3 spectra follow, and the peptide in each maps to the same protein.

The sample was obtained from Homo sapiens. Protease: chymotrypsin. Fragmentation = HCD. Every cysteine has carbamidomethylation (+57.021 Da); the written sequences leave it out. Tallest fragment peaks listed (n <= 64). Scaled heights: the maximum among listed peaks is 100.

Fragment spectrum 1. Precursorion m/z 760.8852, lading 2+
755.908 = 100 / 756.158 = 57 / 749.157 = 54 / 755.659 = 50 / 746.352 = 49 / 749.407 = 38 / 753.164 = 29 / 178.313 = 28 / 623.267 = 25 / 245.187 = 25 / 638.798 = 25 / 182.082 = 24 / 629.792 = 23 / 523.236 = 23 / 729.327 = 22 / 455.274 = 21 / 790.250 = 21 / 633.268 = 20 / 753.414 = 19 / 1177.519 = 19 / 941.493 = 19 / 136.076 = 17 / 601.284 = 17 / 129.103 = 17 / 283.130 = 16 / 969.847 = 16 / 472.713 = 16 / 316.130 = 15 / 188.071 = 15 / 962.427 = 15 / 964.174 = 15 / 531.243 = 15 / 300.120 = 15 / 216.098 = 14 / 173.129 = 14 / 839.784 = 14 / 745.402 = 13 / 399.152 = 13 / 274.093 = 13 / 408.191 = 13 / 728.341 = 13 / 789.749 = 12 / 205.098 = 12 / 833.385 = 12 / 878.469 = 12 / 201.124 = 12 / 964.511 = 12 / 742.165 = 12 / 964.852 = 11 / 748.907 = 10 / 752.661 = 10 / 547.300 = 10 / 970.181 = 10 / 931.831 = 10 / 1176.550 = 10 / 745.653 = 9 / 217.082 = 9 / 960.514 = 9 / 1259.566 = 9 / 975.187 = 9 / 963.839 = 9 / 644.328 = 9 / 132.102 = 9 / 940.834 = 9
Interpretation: QM(+15.99)QTQISETNVIL
Confidence: 99%
Peak labels:
ion	m/z
y1	132.102
y2	245.187
b5	633.268
b6-H2O	728.341
b6-NH3	729.327
b6	746.352
b7	833.385
b8	962.427
b10	1177.519
b11-NH3	1259.566

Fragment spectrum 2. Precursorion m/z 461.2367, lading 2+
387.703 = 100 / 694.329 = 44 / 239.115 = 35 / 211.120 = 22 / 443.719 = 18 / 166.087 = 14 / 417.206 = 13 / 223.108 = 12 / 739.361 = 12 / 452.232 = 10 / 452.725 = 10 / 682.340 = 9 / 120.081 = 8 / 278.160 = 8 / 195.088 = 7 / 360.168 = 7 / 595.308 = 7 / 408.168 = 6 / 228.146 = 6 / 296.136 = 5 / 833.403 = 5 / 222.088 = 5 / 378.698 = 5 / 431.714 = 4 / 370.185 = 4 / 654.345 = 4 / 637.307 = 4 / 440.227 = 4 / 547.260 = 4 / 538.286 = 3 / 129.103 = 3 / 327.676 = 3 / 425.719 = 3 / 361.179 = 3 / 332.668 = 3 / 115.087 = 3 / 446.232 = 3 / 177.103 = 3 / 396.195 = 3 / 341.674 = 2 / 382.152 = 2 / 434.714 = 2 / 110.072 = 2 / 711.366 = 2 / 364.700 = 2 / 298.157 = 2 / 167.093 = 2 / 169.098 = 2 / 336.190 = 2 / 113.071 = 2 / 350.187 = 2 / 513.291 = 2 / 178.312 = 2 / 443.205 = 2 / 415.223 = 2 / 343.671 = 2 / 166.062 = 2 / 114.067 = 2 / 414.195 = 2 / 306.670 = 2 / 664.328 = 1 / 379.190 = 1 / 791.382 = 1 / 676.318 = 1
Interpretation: ARGGGRGSGF
Confidence: 99%
Peak labels:
ion	m/z
Imm-F	120.081
y1	166.087
b2-NH3	211.120
y2	223.108
b2	228.146
b6(2+)	278.160
b7-NH3(2+)	298.157
b7(2+)	306.670
b8-NH3(2+)	341.674
b8(2+)	350.187
b9-NH3(2+)	370.185
b9(2+)	378.698
y9-NH3(2+)	417.206
y9(2+)	425.719
prec-H2O(2+)	452.232
prec-NH3(2+)	452.725
b6-NH3	538.286
b7-NH3	595.308
y7	637.307
y8-H2O	676.318
b8-NH3	682.340
y8	694.329
b9-NH3	739.361
y9-NH3	833.403

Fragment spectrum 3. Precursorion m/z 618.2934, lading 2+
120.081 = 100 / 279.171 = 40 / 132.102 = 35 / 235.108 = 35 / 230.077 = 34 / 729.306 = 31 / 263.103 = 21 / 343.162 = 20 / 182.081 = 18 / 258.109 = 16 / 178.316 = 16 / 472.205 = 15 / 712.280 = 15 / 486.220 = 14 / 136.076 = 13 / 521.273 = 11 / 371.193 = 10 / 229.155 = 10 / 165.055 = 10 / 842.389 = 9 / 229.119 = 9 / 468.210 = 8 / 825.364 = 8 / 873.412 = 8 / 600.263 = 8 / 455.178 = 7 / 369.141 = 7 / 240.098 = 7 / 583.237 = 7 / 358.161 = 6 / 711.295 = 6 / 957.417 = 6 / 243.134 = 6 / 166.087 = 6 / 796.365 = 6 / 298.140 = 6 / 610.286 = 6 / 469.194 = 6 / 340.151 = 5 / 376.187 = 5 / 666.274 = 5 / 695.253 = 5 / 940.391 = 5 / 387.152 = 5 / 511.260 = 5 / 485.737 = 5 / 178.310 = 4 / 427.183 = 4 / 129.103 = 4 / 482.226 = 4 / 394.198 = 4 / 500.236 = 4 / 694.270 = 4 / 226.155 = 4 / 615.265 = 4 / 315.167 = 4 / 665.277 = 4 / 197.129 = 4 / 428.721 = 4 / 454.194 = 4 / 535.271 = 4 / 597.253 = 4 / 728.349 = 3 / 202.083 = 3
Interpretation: DNLQ(+0.98)QEIDFL
Confidence: 98%
Peak labels:
ion	m/z
Imm-F	120.081
y1	132.102
a2	202.083
ID internal	229.119
b2	230.077
DF-CO internal	235.108
LQ(+0.98) internal	243.134
Q(+0.98)Q internal	258.109
DF internal	263.103
y2	279.171
a3	315.167
EID-H2O internal	340.151
b3	343.162
EID internal	358.161
Q(+0.98)QE-H2O internal	369.141
LQ(+0.98)Q internal	371.193
y3-H2O	376.187
Q(+0.98)QE internal	387.152
y3	394.198
b4-H2O	454.194
b4-NH3	455.178
b4	472.205
QEID internal	486.220
LQ(+0.98)QE internal	500.236
b5-NH3	583.237
b5	600.263
b6-H2O	711.295
b6-NH3	712.280
b6	729.306
b7-NH3	825.364
b7	842.389
b8-NH3	940.391
b8	957.417

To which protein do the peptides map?
Keratin, type II cytoskeletal 1 (KRT1, P04264).

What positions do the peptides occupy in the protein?
ARGGGRGSGF (81-90), DNLQQEIDFL (306-315), QMQTQISETNVIL (325-337).

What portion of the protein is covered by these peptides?
That is 33 of 644 residues, so 5%.